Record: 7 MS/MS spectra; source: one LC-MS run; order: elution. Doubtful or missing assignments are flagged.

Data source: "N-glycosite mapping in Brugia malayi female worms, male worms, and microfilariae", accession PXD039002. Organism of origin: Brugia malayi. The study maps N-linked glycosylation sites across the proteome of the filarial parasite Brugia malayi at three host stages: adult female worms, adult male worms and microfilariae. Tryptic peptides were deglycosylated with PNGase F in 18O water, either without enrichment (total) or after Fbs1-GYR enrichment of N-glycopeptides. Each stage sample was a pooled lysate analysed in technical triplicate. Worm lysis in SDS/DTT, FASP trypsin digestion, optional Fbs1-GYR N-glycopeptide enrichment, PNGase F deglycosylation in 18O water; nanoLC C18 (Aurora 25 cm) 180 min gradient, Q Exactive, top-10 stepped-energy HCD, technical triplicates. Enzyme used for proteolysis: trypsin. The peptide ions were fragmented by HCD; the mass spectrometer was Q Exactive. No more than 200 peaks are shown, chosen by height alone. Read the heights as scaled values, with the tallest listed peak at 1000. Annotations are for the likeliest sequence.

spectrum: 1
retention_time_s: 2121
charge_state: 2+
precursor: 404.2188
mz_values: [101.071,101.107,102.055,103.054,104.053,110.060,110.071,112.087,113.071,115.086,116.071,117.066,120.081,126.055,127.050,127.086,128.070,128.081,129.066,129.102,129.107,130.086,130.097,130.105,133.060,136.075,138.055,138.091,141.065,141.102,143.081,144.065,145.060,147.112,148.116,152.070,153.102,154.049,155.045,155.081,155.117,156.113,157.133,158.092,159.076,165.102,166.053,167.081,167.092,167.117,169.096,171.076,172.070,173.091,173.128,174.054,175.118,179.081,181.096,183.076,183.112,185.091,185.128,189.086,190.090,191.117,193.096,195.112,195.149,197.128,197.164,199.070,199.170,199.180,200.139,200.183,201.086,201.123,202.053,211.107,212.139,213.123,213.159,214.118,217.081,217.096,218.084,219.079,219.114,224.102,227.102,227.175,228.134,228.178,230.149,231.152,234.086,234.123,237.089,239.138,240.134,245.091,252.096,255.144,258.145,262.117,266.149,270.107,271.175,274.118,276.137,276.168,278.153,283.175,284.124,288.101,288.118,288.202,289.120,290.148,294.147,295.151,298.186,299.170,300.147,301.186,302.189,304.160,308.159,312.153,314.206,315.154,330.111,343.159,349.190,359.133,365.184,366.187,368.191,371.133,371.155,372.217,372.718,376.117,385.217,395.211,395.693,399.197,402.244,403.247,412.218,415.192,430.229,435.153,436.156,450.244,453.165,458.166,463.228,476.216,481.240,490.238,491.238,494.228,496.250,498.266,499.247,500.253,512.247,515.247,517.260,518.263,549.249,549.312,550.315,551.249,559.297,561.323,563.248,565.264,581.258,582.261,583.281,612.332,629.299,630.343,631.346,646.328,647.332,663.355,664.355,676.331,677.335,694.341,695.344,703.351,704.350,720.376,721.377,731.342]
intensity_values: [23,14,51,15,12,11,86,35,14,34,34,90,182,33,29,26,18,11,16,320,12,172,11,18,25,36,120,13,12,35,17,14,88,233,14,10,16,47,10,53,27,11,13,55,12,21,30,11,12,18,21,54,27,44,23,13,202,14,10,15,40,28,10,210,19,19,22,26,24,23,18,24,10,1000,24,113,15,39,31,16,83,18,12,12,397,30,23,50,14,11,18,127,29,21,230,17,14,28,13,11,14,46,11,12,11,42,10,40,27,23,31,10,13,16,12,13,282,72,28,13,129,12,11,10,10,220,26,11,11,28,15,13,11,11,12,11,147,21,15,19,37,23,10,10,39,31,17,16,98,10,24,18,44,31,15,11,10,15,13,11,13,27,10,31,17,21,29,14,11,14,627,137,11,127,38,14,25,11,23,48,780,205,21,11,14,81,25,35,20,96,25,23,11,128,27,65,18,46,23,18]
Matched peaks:
- y1 +K, 147.112
- y2 +M[Oxidation], 294.147
- y3 +A, 365.184
- y4 +E, 494.228
- y5 +S, 581.258
- y6 +I, 694.341
- b2 +LI, 227.175
- b3 +S, 314.206
- y1-H2O, 129.102
- y1-NH3, 130.086
- y2-CH4SO, 230.149
- y2-H2O, 276.137
- y3-CH4SO, 301.186
- y4-CH4SO, 430.229
- y4-H2O, 476.216
- y5-CH4SO, 517.260
- y5-H2O, 563.248
- y6-CH4SO, 630.343
- y6-H2O, 676.331
- a2, 199.180
- prec-CH4SO 2+, 372.217
- prec-H2O 2+, 395.211
- int(SEA-H2O), 270.107
- int(SEA), 288.118
- int(SEAM[Oxidation]), 435.153
- imm K, 101.107
- imm E, 102.055
- imm M, 104.053
- y1 isotope, 148.116
- a2 isotope, 200.183
- b2 isotope, 228.178
- y2-CH4SO isotope, 231.152
- int(SEA) isotope, 289.120
- y2 isotope, 295.151
- y3-CH4SO isotope, 302.189
- y3 isotope, 366.187
- prec-CH4SO 2+ isotope, 372.718
- int(SEAM[Oxidation]) isotope, 436.156
- y5-CH4SO isotope, 518.263
- y5 isotope, 582.261
- y6-CH4SO isotope, 631.346
- y6-H2O isotope, 677.335
- y6 isotope, 695.344
Best candidate: LISEAM[Oxidation]K
Match probability: 0.98
Alternative assignments: none

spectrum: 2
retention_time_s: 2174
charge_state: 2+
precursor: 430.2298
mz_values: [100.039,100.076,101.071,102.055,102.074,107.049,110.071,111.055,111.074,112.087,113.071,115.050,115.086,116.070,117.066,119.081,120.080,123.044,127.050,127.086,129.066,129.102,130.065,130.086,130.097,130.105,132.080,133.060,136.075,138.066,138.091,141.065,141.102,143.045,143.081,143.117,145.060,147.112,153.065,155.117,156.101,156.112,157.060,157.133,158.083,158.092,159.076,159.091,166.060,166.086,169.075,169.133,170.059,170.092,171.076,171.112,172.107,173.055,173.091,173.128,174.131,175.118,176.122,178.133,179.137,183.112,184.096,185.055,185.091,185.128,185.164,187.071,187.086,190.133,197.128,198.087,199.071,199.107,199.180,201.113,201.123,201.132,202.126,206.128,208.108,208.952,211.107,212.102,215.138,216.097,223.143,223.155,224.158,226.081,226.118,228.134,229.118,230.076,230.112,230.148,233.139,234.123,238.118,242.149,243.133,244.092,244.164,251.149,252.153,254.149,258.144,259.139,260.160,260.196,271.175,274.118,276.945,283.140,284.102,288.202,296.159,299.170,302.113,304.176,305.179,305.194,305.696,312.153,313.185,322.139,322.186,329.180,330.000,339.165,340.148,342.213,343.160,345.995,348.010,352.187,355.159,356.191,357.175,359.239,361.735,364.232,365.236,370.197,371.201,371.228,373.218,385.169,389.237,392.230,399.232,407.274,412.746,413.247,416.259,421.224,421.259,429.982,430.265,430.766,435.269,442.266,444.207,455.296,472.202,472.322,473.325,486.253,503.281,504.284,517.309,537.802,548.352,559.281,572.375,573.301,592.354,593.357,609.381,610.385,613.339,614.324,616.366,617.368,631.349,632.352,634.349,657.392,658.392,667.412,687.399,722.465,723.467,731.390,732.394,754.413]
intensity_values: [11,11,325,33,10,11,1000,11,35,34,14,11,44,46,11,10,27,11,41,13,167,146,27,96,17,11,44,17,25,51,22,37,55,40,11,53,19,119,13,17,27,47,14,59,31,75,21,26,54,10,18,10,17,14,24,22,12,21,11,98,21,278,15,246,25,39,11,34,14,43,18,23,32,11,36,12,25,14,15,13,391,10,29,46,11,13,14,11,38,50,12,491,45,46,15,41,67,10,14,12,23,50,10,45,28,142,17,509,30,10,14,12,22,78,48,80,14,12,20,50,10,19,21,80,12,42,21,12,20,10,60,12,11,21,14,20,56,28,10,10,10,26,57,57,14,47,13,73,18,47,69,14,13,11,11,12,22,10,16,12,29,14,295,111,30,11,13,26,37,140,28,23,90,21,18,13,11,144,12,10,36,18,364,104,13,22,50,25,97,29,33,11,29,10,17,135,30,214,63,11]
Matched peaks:
- y1 +K, 147.112
- y2 +L, 260.196
- y3 +E, 389.237
- y4 +N, 503.281
- y5 +I, 616.366
- y6 +D, 731.390
- b2 +GA, 129.066
- b3 +D, 244.092
- b4 +I, 357.175
- y1-H2O, 129.102
- y1-NH3, 130.086
- y3-H2O, 371.228
- y4-NH3, 486.253
- b2-H2O, 111.055
- b3-H2O, 226.081
- b4-H2O, 339.165
- a2, 101.071
- a3, 216.097
- a4, 329.180
- prec-H2O 2+, 421.224
- imm E, 102.055
- a2 isotope, 102.074
- y4 isotope, 504.284
- y5 isotope, 617.368
- y6 isotope, 732.394
Best candidate: GADINELK
Match probability: 0.70
Alternative assignments: something unlisted (confidence 0.30)

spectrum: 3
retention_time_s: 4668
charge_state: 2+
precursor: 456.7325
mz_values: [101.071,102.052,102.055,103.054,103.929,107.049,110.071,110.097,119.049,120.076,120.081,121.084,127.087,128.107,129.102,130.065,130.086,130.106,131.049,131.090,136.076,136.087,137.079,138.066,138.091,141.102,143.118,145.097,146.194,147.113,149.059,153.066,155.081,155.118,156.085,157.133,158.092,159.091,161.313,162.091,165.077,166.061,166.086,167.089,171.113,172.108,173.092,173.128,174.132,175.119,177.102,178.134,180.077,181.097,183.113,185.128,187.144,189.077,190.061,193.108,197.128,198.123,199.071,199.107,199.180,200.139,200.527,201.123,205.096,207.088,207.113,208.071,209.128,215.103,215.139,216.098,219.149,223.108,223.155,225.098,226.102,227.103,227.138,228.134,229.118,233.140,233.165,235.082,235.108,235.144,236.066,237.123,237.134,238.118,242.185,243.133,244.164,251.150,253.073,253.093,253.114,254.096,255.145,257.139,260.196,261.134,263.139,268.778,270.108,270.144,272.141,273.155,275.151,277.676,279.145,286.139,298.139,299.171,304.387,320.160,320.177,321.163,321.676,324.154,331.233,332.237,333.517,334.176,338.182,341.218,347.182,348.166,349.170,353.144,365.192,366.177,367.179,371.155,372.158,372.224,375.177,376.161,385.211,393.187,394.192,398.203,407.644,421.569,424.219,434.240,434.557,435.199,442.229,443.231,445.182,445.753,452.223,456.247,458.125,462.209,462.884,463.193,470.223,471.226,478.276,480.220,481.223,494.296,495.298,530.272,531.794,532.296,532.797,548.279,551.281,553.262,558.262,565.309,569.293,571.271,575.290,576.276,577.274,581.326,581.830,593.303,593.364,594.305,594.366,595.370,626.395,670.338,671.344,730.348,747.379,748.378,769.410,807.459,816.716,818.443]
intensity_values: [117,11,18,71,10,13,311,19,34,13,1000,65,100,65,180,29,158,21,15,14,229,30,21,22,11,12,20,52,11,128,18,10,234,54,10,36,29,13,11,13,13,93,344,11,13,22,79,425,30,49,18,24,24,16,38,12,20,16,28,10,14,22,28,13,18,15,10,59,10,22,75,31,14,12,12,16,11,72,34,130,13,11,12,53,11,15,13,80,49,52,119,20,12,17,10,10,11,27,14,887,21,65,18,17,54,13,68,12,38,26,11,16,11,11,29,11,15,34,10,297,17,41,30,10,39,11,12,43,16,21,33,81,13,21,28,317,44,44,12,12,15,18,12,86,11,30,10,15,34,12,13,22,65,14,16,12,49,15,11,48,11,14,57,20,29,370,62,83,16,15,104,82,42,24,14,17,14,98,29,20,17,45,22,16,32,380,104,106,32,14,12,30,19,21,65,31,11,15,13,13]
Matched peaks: no assignments
Best candidate: no reliable match

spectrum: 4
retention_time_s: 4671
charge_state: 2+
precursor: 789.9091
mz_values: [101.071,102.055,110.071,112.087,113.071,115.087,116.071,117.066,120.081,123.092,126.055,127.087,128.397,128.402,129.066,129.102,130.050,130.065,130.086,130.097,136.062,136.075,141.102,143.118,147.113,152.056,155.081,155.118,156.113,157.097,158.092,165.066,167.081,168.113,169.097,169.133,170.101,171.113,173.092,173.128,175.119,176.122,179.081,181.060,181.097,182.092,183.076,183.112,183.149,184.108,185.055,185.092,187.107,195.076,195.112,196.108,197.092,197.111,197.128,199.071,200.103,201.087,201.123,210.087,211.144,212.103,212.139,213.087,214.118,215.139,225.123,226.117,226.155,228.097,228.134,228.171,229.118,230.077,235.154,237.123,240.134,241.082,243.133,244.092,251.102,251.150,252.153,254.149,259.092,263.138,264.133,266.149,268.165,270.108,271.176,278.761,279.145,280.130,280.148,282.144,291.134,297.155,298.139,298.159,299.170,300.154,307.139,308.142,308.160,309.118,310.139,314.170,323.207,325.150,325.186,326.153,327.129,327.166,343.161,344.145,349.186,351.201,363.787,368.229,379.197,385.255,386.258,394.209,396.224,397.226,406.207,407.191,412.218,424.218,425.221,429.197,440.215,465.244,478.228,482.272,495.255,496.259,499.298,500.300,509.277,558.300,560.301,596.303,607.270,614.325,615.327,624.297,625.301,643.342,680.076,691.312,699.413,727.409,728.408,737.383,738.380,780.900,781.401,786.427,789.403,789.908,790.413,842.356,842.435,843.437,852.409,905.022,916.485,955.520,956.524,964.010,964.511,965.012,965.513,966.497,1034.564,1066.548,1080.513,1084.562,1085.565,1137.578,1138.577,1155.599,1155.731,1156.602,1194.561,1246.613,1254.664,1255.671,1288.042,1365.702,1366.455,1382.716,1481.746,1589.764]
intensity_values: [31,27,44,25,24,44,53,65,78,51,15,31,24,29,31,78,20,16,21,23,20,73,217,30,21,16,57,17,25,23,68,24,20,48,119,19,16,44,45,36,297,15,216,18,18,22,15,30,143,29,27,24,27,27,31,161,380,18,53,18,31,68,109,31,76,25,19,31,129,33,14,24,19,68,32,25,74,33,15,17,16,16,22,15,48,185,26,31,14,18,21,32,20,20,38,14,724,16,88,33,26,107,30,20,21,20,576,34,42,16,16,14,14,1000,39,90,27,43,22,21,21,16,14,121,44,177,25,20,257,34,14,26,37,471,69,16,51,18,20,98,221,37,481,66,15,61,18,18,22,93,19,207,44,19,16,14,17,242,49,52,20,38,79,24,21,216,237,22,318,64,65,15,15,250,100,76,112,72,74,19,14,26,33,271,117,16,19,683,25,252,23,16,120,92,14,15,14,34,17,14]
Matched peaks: no assignments
Best candidate: none found

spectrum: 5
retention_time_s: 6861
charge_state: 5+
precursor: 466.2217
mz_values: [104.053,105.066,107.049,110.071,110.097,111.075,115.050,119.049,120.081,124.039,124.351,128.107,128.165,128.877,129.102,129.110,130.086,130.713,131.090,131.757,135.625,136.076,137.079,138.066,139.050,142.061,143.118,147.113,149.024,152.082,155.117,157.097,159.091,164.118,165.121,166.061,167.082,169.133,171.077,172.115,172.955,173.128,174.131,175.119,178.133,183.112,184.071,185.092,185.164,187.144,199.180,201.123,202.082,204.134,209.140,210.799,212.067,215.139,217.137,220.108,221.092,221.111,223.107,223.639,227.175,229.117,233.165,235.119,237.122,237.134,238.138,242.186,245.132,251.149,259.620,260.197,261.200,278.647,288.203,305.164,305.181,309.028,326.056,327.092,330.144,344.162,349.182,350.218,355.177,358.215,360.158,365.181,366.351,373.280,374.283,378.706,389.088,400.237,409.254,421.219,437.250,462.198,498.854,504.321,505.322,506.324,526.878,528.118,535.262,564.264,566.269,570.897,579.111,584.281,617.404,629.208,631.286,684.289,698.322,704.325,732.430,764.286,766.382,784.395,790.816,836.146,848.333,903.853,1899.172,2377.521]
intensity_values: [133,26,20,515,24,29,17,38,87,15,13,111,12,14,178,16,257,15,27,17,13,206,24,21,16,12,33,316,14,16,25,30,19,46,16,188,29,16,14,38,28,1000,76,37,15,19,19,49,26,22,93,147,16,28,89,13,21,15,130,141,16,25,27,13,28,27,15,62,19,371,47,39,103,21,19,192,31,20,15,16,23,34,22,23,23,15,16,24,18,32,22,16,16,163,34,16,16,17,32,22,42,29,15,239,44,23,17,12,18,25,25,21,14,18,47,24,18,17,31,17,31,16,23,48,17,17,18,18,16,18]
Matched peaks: no assignments
Best candidate: not identified

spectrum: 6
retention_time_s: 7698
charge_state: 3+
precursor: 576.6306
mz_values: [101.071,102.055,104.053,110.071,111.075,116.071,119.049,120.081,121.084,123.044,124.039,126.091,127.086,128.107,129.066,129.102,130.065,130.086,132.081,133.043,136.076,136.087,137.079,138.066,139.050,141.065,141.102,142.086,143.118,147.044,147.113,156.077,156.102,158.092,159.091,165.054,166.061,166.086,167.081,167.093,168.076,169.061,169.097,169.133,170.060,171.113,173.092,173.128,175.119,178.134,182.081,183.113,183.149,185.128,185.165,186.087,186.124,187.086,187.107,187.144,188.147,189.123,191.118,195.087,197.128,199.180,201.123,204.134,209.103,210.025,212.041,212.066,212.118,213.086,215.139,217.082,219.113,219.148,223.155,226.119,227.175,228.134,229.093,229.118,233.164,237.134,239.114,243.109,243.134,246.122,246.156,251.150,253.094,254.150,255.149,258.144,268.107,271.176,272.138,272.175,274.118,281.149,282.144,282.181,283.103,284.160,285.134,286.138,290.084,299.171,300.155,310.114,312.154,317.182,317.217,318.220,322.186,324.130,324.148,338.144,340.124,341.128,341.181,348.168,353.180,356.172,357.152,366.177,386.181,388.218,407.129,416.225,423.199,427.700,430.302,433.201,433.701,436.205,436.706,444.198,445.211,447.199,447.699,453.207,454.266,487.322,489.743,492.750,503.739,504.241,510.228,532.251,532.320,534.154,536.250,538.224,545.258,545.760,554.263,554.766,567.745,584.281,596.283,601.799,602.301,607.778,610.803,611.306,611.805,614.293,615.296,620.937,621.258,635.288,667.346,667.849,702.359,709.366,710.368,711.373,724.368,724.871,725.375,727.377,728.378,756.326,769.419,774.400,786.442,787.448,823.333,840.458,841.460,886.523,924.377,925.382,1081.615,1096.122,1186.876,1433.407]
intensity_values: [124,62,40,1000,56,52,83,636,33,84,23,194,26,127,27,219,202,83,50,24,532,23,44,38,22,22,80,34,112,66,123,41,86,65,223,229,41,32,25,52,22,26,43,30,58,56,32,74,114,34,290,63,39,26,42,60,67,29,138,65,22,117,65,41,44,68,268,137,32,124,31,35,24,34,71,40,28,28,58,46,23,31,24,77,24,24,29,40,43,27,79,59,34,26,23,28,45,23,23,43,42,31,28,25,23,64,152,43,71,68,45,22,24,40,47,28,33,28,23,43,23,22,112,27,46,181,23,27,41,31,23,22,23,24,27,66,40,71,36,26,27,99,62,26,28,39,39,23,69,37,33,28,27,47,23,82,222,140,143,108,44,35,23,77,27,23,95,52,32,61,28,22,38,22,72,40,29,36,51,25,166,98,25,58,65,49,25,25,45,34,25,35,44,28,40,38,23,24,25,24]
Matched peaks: no assignments
Best candidate: no peptide assigned
Part of the spectrum fits: FHTLDILVNNAGIIGK (3+), giving y1 147.113, y2 204.134, b2 285.134, y3 317.217, b3 386.181, y4 430.302, y5 487.322, b5 614.293, b6 727.377, y8 786.442, b7 840.458

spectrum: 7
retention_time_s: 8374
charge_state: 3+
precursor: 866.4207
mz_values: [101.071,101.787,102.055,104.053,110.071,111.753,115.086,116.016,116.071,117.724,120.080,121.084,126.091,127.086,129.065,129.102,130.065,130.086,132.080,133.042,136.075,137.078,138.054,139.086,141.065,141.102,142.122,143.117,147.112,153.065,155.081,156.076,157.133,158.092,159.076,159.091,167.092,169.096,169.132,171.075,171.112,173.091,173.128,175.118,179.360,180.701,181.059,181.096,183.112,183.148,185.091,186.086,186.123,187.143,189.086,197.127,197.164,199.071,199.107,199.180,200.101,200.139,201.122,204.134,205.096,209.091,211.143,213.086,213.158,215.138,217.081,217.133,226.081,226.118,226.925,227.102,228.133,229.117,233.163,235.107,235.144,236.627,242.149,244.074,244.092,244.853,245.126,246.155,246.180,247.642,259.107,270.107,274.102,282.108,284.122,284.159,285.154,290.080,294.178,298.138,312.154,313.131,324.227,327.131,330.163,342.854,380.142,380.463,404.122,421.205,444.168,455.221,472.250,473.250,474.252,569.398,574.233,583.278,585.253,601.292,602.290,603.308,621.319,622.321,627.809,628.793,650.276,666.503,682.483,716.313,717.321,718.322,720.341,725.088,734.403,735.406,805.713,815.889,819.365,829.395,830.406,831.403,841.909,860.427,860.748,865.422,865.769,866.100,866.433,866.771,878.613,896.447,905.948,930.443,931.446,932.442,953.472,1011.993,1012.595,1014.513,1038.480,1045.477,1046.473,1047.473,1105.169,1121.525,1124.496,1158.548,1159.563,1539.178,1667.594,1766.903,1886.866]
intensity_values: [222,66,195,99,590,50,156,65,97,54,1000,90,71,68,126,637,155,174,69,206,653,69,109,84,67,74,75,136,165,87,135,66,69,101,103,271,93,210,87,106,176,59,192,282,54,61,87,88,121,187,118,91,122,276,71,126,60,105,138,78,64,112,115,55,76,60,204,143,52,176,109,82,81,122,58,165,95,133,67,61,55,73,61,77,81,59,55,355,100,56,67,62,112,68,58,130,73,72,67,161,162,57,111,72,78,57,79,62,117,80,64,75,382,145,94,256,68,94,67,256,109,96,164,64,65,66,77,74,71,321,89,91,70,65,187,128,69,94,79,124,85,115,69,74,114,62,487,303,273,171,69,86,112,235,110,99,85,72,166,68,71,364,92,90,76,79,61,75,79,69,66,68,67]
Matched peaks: no assignments
Best candidate: unidentified